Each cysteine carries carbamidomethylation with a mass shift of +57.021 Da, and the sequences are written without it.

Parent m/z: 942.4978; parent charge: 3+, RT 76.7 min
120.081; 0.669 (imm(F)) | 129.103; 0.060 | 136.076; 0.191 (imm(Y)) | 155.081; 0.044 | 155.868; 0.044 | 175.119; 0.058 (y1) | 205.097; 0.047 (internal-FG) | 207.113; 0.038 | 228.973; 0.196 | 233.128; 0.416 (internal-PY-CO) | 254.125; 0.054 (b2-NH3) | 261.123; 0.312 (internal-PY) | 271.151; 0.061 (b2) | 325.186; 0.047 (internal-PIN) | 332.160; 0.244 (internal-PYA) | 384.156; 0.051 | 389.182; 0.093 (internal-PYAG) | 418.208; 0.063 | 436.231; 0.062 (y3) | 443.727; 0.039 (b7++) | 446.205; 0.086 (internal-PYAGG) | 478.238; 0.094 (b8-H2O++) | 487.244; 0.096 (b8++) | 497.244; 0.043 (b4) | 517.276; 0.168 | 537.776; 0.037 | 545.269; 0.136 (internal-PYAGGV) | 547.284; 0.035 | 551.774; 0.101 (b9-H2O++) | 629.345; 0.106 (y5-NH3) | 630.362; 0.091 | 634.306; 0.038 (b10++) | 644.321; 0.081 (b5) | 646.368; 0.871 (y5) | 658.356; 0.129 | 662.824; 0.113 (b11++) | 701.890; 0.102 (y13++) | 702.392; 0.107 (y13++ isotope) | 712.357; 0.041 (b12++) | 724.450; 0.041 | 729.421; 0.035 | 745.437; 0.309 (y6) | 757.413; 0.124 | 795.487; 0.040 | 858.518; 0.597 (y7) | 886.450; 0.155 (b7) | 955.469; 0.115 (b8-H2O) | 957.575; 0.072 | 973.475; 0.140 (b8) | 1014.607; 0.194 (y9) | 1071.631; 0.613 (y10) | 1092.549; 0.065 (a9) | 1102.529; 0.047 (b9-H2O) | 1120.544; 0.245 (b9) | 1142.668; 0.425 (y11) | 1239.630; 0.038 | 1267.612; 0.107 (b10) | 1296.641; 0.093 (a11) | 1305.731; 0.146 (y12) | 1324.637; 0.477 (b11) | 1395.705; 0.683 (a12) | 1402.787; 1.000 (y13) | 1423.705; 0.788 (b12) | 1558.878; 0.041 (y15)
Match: NRPEFLESFFGVPYAGGVLVPINFR
Estimated confidence: confident, 99%
Modifications: none
Molecular formula: C135H197N33O34
Monoisotopic mass: 2824.4701 Da
Error: +0.5 ppm
Share of listed intensity explained: 89%
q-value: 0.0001
Neutral mass: 2824.472 Da
Order taken from the database: N1-R2, P3-E4, L6-E7, G17-V18, P21-I22, N23-F24

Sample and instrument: Proteins were subjected to digestion with trypsin. The instrument in this experiment was Orbitrap Exploris 480; ions were fragmented by HCD.